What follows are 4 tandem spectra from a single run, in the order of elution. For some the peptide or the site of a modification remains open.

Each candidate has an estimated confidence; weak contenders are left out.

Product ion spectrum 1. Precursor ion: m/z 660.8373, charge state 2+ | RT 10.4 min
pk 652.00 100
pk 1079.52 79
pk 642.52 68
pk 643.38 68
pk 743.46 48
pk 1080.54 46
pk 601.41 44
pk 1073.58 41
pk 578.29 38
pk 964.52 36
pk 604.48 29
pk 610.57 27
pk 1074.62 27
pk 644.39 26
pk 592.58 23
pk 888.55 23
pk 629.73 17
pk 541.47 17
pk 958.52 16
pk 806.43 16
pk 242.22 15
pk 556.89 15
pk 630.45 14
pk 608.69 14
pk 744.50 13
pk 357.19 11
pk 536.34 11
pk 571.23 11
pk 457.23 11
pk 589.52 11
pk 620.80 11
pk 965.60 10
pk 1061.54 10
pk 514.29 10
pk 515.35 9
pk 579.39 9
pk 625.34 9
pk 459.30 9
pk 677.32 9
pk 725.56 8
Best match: no reliable match

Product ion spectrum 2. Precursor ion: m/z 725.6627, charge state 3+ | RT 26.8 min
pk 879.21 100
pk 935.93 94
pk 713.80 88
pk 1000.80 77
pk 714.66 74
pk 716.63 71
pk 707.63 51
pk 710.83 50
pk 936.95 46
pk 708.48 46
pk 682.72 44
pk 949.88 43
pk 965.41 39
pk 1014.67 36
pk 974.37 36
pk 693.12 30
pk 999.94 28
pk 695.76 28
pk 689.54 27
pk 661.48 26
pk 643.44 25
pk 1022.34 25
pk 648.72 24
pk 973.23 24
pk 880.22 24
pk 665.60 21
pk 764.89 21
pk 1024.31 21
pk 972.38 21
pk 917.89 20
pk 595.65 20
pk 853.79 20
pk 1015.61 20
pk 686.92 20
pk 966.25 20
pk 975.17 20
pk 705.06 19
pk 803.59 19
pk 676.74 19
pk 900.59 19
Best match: unassigned

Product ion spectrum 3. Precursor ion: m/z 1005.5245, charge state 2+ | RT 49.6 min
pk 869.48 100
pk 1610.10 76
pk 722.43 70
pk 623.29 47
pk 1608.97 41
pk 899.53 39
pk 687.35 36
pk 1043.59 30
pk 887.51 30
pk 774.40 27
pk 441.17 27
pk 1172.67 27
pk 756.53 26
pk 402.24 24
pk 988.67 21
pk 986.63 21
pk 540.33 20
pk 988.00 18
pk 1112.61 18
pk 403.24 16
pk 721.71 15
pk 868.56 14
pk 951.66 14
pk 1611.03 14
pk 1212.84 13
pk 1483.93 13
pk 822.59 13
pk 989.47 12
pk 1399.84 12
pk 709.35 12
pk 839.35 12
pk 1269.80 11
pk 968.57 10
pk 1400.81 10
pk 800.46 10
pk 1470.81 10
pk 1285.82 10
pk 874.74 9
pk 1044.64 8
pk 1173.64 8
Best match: no reliable match

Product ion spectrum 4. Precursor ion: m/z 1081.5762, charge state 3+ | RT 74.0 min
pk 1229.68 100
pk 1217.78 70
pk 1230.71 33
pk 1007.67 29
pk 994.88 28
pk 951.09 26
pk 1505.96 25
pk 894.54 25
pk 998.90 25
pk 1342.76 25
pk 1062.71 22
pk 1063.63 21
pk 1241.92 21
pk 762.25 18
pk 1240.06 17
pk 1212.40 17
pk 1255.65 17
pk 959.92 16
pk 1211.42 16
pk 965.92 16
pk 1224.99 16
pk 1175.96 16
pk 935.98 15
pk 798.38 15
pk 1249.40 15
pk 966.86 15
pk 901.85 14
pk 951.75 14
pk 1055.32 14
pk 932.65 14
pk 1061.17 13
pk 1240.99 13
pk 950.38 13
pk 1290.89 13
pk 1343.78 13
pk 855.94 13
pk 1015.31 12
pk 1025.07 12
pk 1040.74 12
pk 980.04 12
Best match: none found

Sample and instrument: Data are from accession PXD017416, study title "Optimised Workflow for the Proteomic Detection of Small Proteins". In terms of species, the sample is from Bacillus subtilis subsp. subtilis str. 168. The sample: strain: 168 trp+; material: cells (intracellular proteins); extract: Arg-C digest; method: LTQ Orbitrap Elite, CID. Precursors were fragmented using CID. MS2 resolution: low (0.5 m/z tolerance).